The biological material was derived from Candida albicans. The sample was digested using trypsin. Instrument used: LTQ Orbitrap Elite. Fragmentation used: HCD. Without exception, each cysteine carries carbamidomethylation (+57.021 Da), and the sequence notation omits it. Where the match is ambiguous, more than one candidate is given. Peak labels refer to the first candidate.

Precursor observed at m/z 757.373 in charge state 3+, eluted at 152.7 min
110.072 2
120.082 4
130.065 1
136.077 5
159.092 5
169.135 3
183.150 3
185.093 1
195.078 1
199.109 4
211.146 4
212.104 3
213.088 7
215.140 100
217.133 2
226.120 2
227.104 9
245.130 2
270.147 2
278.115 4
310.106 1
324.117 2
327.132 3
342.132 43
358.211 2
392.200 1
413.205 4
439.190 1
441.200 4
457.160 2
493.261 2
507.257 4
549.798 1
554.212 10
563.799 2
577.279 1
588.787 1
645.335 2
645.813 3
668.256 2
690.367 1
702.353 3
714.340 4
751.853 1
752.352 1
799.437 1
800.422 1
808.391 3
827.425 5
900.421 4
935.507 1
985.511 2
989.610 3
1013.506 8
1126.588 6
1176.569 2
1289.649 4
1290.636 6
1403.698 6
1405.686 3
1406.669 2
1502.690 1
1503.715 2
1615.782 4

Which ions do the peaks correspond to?
215.140 is y2 +PV | 211.146 is b2 +IP | 358.211 is b3 +F | 690.367 is b6 +FGQ | 827.425 is b7 +H | 1013.506 is b8 +W | 507.257 is b8(2+) | 1126.588 is b9 +I | 563.799 is b9(2+) | 1289.649 is b10 +Y | 645.335 is b10(2+) | 1403.698 is b11 +N | 702.353 is b11(2+) | 1615.782 is b13 +PD | 808.391 is b13(2+) | 752.352 is y7-H2O | 183.150 is a2 | 985.511 is a8 | 185.093 is internal-PD-CO | 199.109 is internal-PE-CO | 212.104 is internal-NP | 213.088 is internal-PD | 227.104 is internal-PE | 245.130 is internal-PF | 278.115 is internal-YN | 327.132 is internal-NPD | 342.132 is internal-DPE | 392.200 is internal-PFF | 441.200 is internal-PEDV | 457.160 is internal-DPED | 554.212 is internal-PDPED | 577.279 is internal-WIYN | 714.340 is internal-PFFGQH | 110.072 is immonium H | 120.082 is immonium F | 136.077 is immonium Y | 159.092 is immonium W

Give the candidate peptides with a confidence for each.
IPFFGQHWIYNPDPEDVPV
Confidence: 99%

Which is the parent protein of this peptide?
Cytochrome b-c1 complex subunit 10, mitochondrial (QCR10, A0A1D8PDP8), residues 60 to 78.

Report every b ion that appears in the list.
b2, b3, b6, b7, b8, b9, b10, b11 and b13.

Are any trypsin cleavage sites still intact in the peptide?
None.

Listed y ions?
y2.